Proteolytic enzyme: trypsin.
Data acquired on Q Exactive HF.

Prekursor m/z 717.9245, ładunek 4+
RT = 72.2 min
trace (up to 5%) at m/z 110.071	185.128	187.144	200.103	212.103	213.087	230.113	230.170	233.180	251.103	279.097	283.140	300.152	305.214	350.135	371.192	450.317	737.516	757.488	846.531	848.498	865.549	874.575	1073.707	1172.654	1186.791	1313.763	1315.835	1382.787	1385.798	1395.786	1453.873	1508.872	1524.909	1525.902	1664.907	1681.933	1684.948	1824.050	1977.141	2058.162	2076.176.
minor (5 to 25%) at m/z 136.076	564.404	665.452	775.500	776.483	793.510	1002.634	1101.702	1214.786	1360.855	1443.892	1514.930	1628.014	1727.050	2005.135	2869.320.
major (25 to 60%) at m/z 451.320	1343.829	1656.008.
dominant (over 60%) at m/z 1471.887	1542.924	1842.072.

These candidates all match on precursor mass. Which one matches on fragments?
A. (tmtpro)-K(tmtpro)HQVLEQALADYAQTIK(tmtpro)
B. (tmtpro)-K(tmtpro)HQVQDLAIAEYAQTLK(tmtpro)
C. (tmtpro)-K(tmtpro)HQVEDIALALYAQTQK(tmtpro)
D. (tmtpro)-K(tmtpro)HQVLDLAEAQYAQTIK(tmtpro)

Select A ((tmtpro)-K(tmtpro)HQVLEQALADYAQTIK(tmtpro)).

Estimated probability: 0.99
Marked peaks:
ion	m/z
H immonium	110.071
Y immonium	136.076
internal AL	185.128
internal QA	200.103
internal QT-H2O	212.103
internal QT	230.113
internal DY-CO	251.103
internal DY	279.097
cleaved tag	305.214
internal ADY	350.135
internal LEQ	371.192
y1	451.320
y2	564.404
y3	665.452
b1	737.516
y4-H2O	775.500
y4-NH3	776.483
y4	793.510
y5-H2O	846.531
b2	874.575
b3	1002.634
a4	1073.707
b4	1101.702
a5	1186.791
b5	1214.786
a6	1315.835
b6	1343.829
a7	1443.892
b7-H2O	1453.873
b7	1471.887
a8	1514.930
b8-H2O	1524.909
b8-NH3	1525.902
b8	1542.924
a9	1628.014
b9	1656.008
b10	1727.050
b11-H2O	1824.050
b11	1842.072
a12	1977.141
b12	2005.135
b13-H2O	2058.162
b13	2076.176